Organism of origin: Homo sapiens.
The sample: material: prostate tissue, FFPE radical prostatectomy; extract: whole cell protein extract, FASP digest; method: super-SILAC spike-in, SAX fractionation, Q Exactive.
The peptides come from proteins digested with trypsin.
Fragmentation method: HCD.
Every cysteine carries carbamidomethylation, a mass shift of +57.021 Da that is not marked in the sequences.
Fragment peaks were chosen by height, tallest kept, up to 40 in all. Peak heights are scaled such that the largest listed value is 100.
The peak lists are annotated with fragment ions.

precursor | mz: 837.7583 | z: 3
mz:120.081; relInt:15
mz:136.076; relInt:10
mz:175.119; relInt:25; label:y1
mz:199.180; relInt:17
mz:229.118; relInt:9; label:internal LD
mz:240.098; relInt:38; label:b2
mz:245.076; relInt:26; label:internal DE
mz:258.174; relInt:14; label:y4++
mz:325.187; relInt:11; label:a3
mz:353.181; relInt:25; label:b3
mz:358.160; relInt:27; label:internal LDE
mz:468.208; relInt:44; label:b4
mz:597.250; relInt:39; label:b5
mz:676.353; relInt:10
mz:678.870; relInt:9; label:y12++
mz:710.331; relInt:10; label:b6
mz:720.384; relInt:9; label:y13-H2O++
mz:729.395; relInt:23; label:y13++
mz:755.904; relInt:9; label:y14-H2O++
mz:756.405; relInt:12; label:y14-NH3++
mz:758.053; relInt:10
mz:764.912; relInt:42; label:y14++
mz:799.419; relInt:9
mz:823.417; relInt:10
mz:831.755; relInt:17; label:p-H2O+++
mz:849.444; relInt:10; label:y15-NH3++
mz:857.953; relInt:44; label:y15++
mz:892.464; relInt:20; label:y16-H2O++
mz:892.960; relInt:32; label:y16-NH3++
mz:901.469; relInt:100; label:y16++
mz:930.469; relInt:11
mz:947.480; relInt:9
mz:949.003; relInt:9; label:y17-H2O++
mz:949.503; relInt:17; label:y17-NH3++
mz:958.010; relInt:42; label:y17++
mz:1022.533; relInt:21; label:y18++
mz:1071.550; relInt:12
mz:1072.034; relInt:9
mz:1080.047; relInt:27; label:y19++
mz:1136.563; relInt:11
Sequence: (-17.03)-QQLDELSWATALAEGERDALRR
Estimated confidence: 99%
Lower-ranked matches: none
Calculated monoisotopic mass: 2510.2514 Da | Matched intensity: 84% | Backbone bonds with an ion: 11 of 21 | From protein: Synemin (SYNM, O15061) | Neutral mass: 2510.253 Da | Order taken from the database: Q1-Q2, A11-D18, A19-R21